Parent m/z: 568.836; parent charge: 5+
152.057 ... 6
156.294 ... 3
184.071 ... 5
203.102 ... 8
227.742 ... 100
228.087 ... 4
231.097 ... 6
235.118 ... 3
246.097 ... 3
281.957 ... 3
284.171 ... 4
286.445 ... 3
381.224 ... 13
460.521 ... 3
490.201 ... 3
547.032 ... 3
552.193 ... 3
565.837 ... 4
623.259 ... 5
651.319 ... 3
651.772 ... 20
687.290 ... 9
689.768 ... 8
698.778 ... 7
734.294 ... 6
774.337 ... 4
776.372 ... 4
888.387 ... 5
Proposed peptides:
1) TENAGDQHGGGGGGGSGAAGGGGGENYDDPHK [0.90]
Modified residues: none; Formula: C111H162N40O49; Backbone bonds with an ion: 9 of 31; Measured neutral mass: 2839.144 Da; Order not shown by the fragments: T1-E2, N3-G17, G21-E25, Y27-D29, H31-K32
Interpreted peaks:
y2 284.171
y3 381.224
y6 774.337
y7 888.387
y12^2+ 623.259
y13^2+ 651.772
y14^2+ 687.290
b2 231.097
b17^2+ 698.778
b18^2+ 734.294
b17-H2O^2+ 689.768
a2 203.102

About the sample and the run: Digestion: trypsin. Fragmented using HCD.